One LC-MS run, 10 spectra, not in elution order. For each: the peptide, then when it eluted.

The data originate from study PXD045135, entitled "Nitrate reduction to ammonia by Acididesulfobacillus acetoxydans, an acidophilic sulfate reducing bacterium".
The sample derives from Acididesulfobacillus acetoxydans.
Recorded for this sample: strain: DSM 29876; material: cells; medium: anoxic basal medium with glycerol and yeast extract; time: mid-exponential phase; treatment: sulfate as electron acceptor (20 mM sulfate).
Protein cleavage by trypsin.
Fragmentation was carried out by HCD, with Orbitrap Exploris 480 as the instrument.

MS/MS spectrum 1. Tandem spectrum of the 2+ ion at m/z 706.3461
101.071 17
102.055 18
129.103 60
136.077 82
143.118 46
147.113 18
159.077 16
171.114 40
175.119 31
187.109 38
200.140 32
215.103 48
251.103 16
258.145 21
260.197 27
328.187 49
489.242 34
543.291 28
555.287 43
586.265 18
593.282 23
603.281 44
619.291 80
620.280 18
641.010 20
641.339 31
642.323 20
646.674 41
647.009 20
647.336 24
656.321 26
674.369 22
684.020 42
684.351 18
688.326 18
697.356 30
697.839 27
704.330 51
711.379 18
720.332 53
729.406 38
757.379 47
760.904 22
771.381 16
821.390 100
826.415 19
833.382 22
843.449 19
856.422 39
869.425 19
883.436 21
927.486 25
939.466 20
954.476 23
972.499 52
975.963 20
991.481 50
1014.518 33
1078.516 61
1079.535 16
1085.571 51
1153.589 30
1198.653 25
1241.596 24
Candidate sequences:
1. AVYSGLTTPEM[Oxidation]AR 0.90
Fragment annotation:
y(7): 821.390
Y immonium: 136.077
y(5): 619.291
y(10): 1078.516
y(6): 720.332
y(9): 991.481
a(2): 143.118
y(5)-CH4SO: 555.287
b(2): 171.114
y(1): 175.119
p-H2O++: 697.356
p-NH3++: 697.839
y(11): 1241.596
int SGL: 258.145
E immonium: 102.055
RT (min): 18.4

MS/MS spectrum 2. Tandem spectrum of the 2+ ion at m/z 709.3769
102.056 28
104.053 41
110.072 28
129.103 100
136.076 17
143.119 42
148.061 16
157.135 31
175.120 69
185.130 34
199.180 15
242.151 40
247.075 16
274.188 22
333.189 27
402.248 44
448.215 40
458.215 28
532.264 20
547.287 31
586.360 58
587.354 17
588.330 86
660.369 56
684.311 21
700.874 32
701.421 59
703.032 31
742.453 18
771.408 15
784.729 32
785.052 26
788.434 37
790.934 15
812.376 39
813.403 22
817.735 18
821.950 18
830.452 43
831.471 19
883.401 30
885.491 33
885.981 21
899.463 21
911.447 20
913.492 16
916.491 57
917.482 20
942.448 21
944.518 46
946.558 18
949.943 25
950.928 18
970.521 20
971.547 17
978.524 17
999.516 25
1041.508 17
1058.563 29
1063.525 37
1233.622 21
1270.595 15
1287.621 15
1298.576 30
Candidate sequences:
1. ALGLM[Oxidation]QQLVDASR 0.90
Fragment annotation:
y(1): 175.120
y(8): 916.491
y(6): 660.369
M immonium: 104.053
y(4): 448.215
b(3): 242.151
y(7): 788.434
y(9): 1063.525
b(2): 185.130
p-NH3++: 700.874
a(2): 157.135
y(5): 547.287
y(3): 333.189
y(11): 1233.622
y(8)-NH3: 899.463
y(9)++: 532.264
y(7)-NH3: 771.408
RT (min): 25.2

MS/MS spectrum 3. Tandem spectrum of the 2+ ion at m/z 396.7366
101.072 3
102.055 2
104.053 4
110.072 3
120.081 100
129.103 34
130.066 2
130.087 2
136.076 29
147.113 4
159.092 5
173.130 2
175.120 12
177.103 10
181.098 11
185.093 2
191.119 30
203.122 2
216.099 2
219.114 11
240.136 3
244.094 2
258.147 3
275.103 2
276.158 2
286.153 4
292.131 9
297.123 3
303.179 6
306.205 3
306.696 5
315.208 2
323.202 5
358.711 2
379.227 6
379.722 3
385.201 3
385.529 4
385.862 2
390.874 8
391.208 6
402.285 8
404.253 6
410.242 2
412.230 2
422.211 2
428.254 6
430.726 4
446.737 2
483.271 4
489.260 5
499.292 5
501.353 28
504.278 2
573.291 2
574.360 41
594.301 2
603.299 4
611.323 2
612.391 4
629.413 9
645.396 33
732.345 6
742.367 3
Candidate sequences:
1. FAGLKEK 0.95
Fragment annotation:
F immonium: 120.081
y(5): 574.360
y(1)-H2O: 129.103
y(6): 645.396
a(2): 191.119
b(2): 219.114
int GLKE: 428.254
y(3): 404.253
y(6)++: 323.202
y(1): 147.113
y(2)-H2O: 258.147
y(1)-NH3: 130.087
y(2): 276.158
E immonium: 102.055
RT (min): 8.3

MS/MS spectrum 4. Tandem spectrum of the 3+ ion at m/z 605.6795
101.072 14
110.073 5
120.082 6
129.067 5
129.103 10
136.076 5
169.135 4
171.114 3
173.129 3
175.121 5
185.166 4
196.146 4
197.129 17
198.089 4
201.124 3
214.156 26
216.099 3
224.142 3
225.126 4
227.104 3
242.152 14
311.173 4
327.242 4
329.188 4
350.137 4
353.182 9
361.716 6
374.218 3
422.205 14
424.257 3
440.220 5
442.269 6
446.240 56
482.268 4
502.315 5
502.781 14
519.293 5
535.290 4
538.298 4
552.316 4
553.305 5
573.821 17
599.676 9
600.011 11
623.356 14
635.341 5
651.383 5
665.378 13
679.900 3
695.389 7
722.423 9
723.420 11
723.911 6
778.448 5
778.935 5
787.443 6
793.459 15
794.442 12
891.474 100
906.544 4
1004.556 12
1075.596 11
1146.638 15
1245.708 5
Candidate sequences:
1. QIQSLVAALPEYKQAR 0.99
Fragment annotation:
y(7): 891.474
y(7)++: 446.240
a(2): 214.156
y(10)++: 573.821
y(10): 1146.638
b(8)-H2O: 793.459
a(1): 101.072
y(11)++: 623.356
b(2): 242.152
y(8)++: 502.781
y(5): 665.378
b(8)-NH3: 794.442
y(8): 1004.556
y(13)++: 723.420
y(9): 1075.596
p-NH3+++: 600.011
b(7)-H2O: 722.423
b(3)-NH3: 353.182
p-H2O+++: 599.676
int IQSL: 442.269
y(14)++: 787.443
b(5)-NH3: 553.305
y(14)-NH3++: 778.935
y(1): 175.121
y(4): 502.315
b(4)-NH3: 440.220
b(6)-H2O: 651.383
y(14)-H2O++: 778.448
Y immonium: 136.076
y(11): 1245.708
b(5)-H2O: 552.316
b(9)-H2O: 906.544
y(9)++: 538.298
int QS-H2O: 198.089
b(2)-NH3: 225.126
b(2)-H2O: 224.142
int QS: 216.099
y(3): 374.218
int SL: 201.124
int PE: 227.104
y(12)++: 679.900
int VA: 171.114
int SL-CO: 173.129
RT (min): 26.5

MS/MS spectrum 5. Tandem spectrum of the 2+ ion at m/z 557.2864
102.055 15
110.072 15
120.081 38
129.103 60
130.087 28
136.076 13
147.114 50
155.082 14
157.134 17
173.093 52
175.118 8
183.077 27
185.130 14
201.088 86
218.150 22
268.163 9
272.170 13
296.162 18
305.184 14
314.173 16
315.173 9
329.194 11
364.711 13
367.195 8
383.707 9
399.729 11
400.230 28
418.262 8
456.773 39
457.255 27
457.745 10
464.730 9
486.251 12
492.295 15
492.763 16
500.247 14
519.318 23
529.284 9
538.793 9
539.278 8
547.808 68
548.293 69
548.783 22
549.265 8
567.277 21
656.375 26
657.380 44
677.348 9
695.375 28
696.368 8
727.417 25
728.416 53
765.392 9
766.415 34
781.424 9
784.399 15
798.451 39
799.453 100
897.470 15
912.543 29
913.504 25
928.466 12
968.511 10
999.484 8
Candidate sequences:
1. EAFAKYQEK 0.99
Fragment annotation:
b(2): 201.088
y(1)-H2O: 129.103
a(2): 173.093
y(1): 147.114
F immonium: 120.081
y(6): 766.415
y(1)-NH3: 130.087
y(5): 695.375
b(2)-H2O: 183.077
y(4): 567.277
y(8)++: 492.763
a(1): 102.055
Y immonium: 136.076
b(5)-H2O: 529.284
y(6)++: 383.707
y(4)-H2O: 549.265
Likely co-fragmented peptide: EAIAAHTLSAK, 2+, precursor 556.31. Ions: y(2) 218.150, y(3) 305.184, b(3) 314.173, y(5) 519.318, y(6) 656.375, y(7) 727.417, y(8) 798.451
RT (min): 8.7

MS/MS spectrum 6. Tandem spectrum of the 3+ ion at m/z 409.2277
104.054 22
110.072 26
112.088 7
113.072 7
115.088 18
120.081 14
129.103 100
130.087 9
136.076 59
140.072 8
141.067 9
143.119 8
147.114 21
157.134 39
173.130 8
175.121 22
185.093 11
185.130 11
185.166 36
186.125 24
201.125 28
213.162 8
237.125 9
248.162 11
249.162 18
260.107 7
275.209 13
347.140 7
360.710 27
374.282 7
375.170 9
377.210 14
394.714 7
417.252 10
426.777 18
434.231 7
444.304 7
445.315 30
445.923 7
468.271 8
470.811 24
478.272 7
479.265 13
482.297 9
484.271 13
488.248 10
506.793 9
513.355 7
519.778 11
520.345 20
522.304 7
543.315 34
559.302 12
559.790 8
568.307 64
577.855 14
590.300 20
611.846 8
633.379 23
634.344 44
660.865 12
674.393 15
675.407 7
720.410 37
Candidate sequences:
1. QTYISGMAVKK 0.99
Fragment annotation:
y(1)-H2O: 129.103
Y immonium: 136.076
y(7): 720.410
y(4): 445.315
y(7)++: 360.710
y(6): 633.379
M immonium: 104.054
y(1): 147.114
y(2): 275.209
y(8)++: 417.252
y(1)-NH3: 130.087
b(3)-H2O: 375.170
int SGMA: 347.140
y(3): 374.282
int GMA: 260.107
RT (min): 12.6

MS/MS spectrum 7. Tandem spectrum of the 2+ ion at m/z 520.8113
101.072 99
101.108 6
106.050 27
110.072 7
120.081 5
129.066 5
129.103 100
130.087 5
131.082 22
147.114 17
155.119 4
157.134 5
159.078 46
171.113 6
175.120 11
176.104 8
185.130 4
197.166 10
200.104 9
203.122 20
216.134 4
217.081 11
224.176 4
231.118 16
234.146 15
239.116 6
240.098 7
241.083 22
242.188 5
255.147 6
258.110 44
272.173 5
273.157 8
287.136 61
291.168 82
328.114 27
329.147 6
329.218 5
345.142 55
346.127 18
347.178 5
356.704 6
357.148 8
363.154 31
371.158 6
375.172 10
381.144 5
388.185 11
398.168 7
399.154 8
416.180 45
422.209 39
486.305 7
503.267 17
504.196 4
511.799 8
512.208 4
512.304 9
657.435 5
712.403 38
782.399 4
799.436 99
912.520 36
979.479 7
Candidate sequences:
1. KISPETLPR 0.99
Fragment annotation:
y(7): 799.436
y(6): 712.403
y(8): 912.520
y(1): 175.120
p-NH3++: 512.304
y(4): 486.305
y(6)++: 356.704
a(1): 101.108
y(2)-NH3: 255.147
y(2): 272.173
b(3): 329.218
b(2): 242.188
b(2)-H2O: 224.176
RT (min): 11.4

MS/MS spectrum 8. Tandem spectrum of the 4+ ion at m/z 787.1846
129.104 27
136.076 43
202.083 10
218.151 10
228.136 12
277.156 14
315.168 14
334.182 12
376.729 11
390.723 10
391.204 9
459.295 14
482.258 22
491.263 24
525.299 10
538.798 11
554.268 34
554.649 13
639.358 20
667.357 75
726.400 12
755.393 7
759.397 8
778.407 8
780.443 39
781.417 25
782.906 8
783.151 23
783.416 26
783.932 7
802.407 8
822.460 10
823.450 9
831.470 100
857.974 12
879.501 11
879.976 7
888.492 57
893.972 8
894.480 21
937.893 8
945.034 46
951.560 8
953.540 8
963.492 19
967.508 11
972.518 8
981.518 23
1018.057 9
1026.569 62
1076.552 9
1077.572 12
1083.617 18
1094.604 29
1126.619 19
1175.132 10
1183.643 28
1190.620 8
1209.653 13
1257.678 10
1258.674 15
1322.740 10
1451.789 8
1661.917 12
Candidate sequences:
1. GREPNIINSLYLNPLELEEHNLKLQAK 0.99
Fragment annotation:
y(14)++: 831.470
b(6): 667.357
y(17)++: 1026.569
y(15)++: 888.492
y(16)++: 945.034
Y immonium: 136.076
b(7): 780.443
b(5): 554.268
b(10): 1094.604
y(20)++: 1183.643
y(1)-H2O: 129.104
b(9)++: 491.263
b(9): 981.518
b(9)-H2O++: 482.258
b(8): 894.480
a(6): 639.358
b(9)-H2O: 963.492
y(19)++: 1126.619
y(4): 459.295
int INS: 315.168
int LY: 277.156
y(14)+++: 554.649
y(10): 1209.653
b(10)-NH3: 1077.572
b(6)++: 334.182
y(12)++: 726.400
int NI: 228.136
y(14): 1661.917
y(15)-H2O++: 879.501
b(10)-H2O++: 538.798
b(7)++: 390.723
y(11): 1322.740
y(14)-H2O++: 822.460
int NS: 202.083
y(2): 218.151
y(20)-NH3++: 1175.132
b(11): 1257.678
y(17)-NH3++: 1018.057
y(12): 1451.789
b(14)-NH3++: 782.906
y(15)-NH3++: 879.976
RT (min): 39.1

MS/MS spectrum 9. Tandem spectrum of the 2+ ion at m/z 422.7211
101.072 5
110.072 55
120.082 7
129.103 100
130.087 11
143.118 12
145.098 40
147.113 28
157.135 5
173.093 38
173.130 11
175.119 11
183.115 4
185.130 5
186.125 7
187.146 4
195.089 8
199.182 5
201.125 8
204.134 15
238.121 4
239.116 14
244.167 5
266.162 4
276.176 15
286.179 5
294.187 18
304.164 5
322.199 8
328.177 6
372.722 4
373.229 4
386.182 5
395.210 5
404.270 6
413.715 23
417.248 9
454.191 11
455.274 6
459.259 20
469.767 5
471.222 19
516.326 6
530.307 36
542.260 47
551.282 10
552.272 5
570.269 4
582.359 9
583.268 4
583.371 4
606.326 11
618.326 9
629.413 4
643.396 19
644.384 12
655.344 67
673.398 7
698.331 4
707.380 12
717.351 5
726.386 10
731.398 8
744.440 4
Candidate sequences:
1. HTFPSAGK 0.99
Fragment annotation:
y(1)-H2O: 129.103
H immonium: 110.072
y(4)-NH3++: 173.093
y(1): 147.113
p-H2O++: 413.715
y(5): 459.259
y(2): 204.134
b(2): 239.116
y(7): 707.380
y(1)-NH3: 130.087
y(6): 606.326
y(2)-H2O: 186.125
F immonium: 120.082
b(3): 386.182
b(7): 698.331
b(5): 570.269
RT (min): 5.7

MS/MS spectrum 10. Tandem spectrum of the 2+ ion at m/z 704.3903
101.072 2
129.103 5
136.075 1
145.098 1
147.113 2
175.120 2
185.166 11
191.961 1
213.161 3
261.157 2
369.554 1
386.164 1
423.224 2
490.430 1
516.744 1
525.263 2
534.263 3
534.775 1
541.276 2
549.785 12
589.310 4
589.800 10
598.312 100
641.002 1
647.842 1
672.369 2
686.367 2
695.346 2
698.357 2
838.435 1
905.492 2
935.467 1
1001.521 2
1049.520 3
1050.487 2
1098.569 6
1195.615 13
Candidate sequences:
1. IVPPYNKATYNK 0.99
Fragment annotation:
y(10)++: 598.312
y(10): 1195.615
y(9)++: 549.785
a(2): 185.166
y(10)-NH3++: 589.800
y(9): 1098.569
y(1)-H2O: 129.103
y(10)-H2O++: 589.310
b(2): 213.161
y(1): 147.113
y(4): 525.263
y(2): 261.157
y(9)-NH3++: 541.276
y(11)++: 647.842
Y immonium: 136.075
RT (min): 11.6